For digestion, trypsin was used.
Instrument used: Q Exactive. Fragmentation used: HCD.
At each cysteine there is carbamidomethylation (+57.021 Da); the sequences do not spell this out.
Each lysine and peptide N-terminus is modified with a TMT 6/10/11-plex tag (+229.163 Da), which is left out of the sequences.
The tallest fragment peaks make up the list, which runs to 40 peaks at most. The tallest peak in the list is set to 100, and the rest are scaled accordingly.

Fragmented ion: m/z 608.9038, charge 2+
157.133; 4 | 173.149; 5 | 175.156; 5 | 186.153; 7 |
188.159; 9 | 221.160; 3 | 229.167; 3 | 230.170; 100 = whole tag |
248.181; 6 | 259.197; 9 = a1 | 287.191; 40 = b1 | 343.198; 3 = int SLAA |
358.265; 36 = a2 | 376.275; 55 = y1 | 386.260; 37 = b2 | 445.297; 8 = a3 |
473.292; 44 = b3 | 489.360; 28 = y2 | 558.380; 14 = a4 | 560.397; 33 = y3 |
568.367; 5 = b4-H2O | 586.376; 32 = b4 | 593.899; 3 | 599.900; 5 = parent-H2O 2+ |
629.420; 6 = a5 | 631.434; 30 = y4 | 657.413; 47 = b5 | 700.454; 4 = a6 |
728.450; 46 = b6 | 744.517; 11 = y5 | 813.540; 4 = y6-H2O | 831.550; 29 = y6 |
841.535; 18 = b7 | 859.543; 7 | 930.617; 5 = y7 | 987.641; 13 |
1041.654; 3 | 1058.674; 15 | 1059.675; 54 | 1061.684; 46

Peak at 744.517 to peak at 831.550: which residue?
The two peaks differ by 87.033; this matches serine (S), residue mass 87.032.

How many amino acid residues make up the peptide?
A total of 8 residues.

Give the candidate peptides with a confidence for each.
GVSLAALK [99%]

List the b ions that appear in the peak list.
b1, b2, b3, b4, b5, b6 and b7.